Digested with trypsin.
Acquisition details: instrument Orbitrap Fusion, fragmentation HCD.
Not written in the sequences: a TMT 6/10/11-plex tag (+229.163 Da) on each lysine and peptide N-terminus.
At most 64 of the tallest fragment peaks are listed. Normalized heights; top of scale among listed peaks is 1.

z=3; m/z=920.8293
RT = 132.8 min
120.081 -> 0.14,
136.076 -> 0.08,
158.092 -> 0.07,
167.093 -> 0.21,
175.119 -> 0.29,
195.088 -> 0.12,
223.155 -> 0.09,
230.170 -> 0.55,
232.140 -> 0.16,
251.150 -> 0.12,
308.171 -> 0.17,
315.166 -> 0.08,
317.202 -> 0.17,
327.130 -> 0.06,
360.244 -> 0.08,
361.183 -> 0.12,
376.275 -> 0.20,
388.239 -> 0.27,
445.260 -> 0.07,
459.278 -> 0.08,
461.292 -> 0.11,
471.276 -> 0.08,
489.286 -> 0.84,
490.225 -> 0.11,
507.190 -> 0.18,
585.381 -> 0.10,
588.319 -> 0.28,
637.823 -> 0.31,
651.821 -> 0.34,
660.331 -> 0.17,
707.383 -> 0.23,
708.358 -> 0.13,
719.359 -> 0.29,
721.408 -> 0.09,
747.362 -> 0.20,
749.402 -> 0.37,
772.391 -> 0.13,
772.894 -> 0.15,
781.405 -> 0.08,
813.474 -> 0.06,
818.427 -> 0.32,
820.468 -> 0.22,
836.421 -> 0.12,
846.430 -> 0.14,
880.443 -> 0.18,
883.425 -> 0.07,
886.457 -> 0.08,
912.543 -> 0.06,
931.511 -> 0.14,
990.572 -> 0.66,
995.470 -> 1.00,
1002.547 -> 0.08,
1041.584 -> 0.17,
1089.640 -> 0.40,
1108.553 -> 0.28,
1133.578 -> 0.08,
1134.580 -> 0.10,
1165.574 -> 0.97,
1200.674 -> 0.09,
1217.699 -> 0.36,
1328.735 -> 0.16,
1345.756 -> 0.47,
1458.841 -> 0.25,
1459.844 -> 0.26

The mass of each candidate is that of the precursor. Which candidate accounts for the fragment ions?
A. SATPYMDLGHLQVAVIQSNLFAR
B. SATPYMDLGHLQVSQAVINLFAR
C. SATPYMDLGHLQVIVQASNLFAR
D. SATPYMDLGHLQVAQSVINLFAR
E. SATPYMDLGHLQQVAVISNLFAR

Select E (SATPYMDLGHLQQVAVISNLFAR).

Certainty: high, 99%
Identified fragments:
imm(F) 120.081
imm(Y) 136.076
y1-17 158.092
GH-28 internal 167.093
y1 175.119
GH internal 195.088
HL-28 internal 223.155
intact tag 230.170
HL internal 251.150
LGH internal 308.171
ISN internal 315.166
b1 317.202
a2 360.244
b2 388.239
a3 461.292
b3-18 471.276
b3 489.286
PYMD internal 507.190
b10^2+ 651.821
y6 707.383
b11^2+ 708.358
y13-17^2+ 721.408
b5 749.402
b12^2+ 772.391
b12^2+ isotope 772.894
y7 820.468
b13^2+ 836.421
b6 880.443
y9 990.572
b7 995.470
y10 1089.640
b8 1108.553
b9 1165.574
y11-17 1200.674
y11 1217.699
y12-17 1328.735
y12 1345.756
y13 1458.841
y13 isotope 1459.844